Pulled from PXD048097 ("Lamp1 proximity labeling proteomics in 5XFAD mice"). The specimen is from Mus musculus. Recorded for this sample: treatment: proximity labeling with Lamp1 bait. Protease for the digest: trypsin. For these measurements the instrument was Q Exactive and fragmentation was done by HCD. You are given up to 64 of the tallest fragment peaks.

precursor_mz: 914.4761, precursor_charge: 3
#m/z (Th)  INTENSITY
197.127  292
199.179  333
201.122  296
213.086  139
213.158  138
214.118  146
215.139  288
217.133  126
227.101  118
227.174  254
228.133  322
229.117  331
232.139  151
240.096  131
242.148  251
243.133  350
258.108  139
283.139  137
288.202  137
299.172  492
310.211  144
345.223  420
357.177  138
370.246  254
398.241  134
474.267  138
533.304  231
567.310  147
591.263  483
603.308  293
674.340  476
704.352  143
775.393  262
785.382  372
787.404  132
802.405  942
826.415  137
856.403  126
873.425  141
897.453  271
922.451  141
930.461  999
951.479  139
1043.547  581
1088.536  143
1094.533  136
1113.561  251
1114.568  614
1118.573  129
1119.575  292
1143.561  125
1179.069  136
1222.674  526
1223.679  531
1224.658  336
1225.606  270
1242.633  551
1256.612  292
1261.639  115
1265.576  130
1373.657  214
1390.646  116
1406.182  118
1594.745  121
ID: LANVFEQPIVEQMQAIQQAEEGLR, 0.90
Modified residues: none
Precursor error: +7.7 ppm
Bonds covered: 13 of 23
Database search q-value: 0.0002
From protein: Nesprin-1 (Syne1, Q6ZWR6)
Location: 6514-6537
Species: Mus musculus
Matched peaks: 930.461: y8; 802.405: b7; 1114.568: y10; 1043.547: y9; 1242.633: y11; 299.172: b3; 674.340: b6; 345.223: y3; 785.382: b7-17; 603.308: y5; 1225.606: y11-17; 370.246: a4; 1373.657: y12; 567.310: PIVEQ internal; 310.211: PIV internal; 357.177: VEQ internal; 474.267: y4; 288.202: y2; 398.241: b4